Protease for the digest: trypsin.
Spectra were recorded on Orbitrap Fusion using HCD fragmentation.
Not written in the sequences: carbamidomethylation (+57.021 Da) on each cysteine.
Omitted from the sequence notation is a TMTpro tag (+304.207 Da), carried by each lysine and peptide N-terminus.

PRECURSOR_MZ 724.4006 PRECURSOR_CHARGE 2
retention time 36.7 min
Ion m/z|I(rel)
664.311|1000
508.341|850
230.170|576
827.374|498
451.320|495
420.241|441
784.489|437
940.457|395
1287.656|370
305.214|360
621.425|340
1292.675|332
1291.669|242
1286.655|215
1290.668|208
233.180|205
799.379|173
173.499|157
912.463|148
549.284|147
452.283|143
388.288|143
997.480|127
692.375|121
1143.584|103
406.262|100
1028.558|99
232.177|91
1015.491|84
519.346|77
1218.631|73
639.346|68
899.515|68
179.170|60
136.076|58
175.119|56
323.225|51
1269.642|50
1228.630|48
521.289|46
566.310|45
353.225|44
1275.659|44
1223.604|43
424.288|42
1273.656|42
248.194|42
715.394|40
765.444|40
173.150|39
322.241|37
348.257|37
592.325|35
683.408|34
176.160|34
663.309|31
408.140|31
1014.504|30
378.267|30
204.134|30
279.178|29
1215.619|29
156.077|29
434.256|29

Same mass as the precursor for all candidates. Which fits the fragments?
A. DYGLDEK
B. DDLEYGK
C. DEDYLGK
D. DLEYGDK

Final answer: C, DEDYLGK.

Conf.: almost certain
Ion assignments: 136.076 -> Y immonium | 305.214 -> whole tag | 408.140 -> EDY internal | 420.241 -> b1+ | 451.320 -> y1+ | 508.341 -> y2+ | 521.289 -> a2+ | 549.284 -> b2+ | 621.425 -> y3+ | 664.311 -> b3+ | 715.394 -> p-H2O++ | 784.489 -> y4+ | 799.379 -> a4+ | 827.374 -> b4+ | 899.515 -> y5+ | 912.463 -> a5+ | 940.457 -> b5+ | 997.480 -> b6+ | 1028.558 -> y6+